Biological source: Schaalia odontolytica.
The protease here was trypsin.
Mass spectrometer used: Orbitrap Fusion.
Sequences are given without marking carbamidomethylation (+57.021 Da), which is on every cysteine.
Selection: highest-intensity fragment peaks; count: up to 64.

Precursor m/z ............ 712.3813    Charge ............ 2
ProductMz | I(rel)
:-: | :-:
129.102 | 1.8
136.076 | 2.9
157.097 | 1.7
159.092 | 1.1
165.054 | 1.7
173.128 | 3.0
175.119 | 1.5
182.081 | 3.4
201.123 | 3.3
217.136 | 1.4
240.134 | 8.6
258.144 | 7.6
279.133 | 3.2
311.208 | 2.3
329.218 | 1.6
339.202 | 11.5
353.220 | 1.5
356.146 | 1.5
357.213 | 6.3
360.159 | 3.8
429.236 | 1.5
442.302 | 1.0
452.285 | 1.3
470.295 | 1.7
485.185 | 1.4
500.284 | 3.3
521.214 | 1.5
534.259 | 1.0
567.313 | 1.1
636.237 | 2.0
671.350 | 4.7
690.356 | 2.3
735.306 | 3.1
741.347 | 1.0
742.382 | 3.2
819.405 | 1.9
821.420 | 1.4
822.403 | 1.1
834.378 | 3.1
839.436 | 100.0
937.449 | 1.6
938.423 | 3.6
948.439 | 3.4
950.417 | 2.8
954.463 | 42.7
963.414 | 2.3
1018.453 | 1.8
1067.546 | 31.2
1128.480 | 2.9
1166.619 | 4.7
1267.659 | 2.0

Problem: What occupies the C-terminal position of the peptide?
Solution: It is arginine (R).

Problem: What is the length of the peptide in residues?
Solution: Peptide length = 14 residues.

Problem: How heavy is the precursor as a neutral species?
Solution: 1422.748 Da, obtained as 2 × (m/z − 1.00728).

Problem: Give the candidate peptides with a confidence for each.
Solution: GVTVIDPAGNPVER
Confidence: 99%
Other contenders: none in contention

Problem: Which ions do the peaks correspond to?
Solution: a2 129.10, b2 157.10, int. VT-CO 173.13, y1 175.12, int. VT 201.12, b3-H2O 240.13, b3 258.14, a4 329.22, b4-H2O 339.20, b4 357.21, int. TVID 429.24, a5 442.30, b5-H2O 452.29, b5 470.30, y4 500.28, b6-H2O 567.31, y6 671.35, y7 742.38, y8-H2O 821.42, y8-NH3 822.40, y8 839.44, y9 954.46, y10 1067.55, y11 1166.62, y12 1267.66

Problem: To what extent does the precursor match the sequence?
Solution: The m/z calculates to 712.3806, so the error is +1.0 ppm.

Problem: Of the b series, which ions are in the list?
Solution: b2, b3, b4 and b5.